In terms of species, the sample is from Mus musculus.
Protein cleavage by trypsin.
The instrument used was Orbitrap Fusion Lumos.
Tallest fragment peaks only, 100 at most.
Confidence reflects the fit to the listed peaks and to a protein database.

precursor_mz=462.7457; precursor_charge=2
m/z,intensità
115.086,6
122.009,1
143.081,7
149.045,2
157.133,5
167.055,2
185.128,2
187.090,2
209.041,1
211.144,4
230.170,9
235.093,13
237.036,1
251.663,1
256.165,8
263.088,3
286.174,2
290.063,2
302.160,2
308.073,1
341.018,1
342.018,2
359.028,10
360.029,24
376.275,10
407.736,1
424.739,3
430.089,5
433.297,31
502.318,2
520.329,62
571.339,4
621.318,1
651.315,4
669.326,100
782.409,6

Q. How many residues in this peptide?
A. Peptide length = 7 residues.

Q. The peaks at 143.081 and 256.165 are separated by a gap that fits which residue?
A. Measured gap 113.084 versus residue mass 113.084: a match to leucine or isoleucine (L/I).

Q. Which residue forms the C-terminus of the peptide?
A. Lysine, symbol K.

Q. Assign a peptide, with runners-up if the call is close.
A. AAIC(+45.99)SGK(+229.16)
Certainty: 0.99

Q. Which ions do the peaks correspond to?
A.
y1 +K(+229.16): 376.28
y2 +G: 433.30
y3 +S: 520.33
y4 +C(+45.99): 669.33
y5 +I: 782.41
b2 +AA: 143.08
b3 +I: 256.17
y3-H2O: 502.32
y4-H2O: 651.32
a2: 115.09
internal AI-CO: 157.13
internal AI: 185.13
internal C(+45.99)S-CO: 209.04
internal IC(+45.99)-CO: 235.09
internal C(+45.99)S: 237.04
internal IC(+45.99): 263.09
cleaved tag: 230.17

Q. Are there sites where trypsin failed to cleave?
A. No missed sites.

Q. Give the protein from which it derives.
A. Glyceraldehyde-3-phosphate dehydrogenase (Gapdh, P16858), residues 19 to 25 (shared; other genes: 1).

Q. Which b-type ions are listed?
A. b2 and b3.

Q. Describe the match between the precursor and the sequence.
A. Expected m/z 462.7459; deviation -0.3 ppm.